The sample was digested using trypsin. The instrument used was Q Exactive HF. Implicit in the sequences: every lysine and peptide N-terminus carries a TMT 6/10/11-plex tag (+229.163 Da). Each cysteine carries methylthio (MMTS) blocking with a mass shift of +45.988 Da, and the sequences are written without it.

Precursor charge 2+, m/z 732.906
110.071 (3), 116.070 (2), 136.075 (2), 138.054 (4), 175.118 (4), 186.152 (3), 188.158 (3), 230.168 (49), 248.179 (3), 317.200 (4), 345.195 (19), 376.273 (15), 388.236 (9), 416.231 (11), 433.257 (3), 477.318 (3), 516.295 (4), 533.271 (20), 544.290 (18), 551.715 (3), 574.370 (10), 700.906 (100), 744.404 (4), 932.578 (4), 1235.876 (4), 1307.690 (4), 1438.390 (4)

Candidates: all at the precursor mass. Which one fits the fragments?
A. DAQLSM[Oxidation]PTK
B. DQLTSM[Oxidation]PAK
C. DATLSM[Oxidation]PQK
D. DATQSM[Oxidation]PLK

A fits best. How many b and y ions does each candidate match? 7 for A, 2 for B, 3 for C and 3 for D.

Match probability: 99%
Peaks accounted for:
700.906  parent-CH4SO++
230.168  whole tag
345.195  b1
544.290  b3
376.273  y1
416.231  b2
574.370  y3
388.236  a2
516.295  a3
744.404  b5
317.200  a1
477.318  y2